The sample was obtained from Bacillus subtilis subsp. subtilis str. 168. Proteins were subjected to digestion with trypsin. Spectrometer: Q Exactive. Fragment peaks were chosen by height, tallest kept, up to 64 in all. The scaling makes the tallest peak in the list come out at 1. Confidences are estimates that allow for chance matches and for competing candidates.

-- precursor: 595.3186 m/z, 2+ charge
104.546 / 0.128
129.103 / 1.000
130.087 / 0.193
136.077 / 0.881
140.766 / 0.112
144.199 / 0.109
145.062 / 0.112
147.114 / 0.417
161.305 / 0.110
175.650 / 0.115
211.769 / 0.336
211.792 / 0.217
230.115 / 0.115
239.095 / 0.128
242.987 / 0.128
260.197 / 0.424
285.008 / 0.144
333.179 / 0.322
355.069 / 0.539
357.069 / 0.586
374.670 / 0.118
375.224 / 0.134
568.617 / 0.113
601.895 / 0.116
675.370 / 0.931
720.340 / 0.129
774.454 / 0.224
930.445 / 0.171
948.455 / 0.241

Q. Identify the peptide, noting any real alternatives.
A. KLDLTEDDIK - 99%

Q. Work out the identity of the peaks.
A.
147.114	y1
260.197	y2
375.224	y3
720.340	y6
948.455	y8
930.445	b8
129.103	y1-18
130.087	y1-17